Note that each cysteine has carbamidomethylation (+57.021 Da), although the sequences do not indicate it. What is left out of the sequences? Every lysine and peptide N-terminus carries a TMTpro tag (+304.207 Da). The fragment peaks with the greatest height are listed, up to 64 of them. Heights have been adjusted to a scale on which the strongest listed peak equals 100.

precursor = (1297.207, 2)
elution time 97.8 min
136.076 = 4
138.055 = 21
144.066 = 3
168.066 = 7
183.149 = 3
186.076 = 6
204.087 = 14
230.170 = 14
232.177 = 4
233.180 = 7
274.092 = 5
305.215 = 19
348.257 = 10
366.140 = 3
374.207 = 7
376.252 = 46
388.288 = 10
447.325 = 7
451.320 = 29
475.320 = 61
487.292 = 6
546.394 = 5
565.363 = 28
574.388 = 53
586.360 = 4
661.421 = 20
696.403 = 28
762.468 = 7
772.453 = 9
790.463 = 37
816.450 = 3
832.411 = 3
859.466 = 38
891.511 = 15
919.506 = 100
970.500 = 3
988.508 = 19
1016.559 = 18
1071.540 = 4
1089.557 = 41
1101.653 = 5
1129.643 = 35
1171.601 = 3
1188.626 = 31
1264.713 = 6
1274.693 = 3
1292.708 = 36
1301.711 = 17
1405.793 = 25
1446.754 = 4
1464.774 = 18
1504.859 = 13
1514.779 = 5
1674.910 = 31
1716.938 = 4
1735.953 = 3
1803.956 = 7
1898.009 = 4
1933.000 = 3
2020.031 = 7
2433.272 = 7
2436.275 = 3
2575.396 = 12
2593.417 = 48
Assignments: 919.506 b6, 475.320 b2, 574.388 b3, 2593.417 prec, 376.252 b1, 1089.557 y6, 859.466 y4, 790.463 b5, 1292.708 b9, 1129.643 b8, 1674.910 y11, 1188.626 y7, 451.320 y1, 565.363 y2, 696.403 y3, 1405.793 b10, 661.421 b4, 305.215 whole tag, 988.508 y5, 1016.559 b7, 1464.774 y9, 1301.711 y8, 891.511 a6, 1504.859 b11, 348.257 a1, 772.453 b5-H2O, 2020.031 y14, 762.468 a5, 447.325 a2, 374.207 internal PIY, 1803.956 y12, 1264.713 a9, 487.292 internal PIYI, 1101.653 a8, 546.394 a3, 586.360 internal PIYIV, 1071.540 y6-H2O, 136.076 immonium Y, 1898.009 b14, 1446.754 y9-H2O, 1716.938 b13-H2O, 970.500 y5-H2O, 1274.693 b9-H2O, 1933.000 y13, 1171.601 y7-NH3
Possible peptides:
1) AVVSEEPIYIVTEYMNK [99%]
Modifications: only the fixed ones; Chemical formula: C106[13C]14H191N21[15N]4O35S; Intensity explained: 87%; Backbone bonds with an ion: 16 of 16; Measured neutral mass: 2592.399 Da

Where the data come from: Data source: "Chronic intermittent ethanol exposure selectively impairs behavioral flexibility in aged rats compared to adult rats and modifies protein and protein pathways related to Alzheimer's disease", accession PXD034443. The sample originates from Rattus norvegicus. Sample conditions: material: hippocampus; time: aged (70 weeks old at start); tmt mix: ethanol gavage and water gavage rats; fraction: 3. Protease for the digest: trypsin. The data come from Q Exactive HF.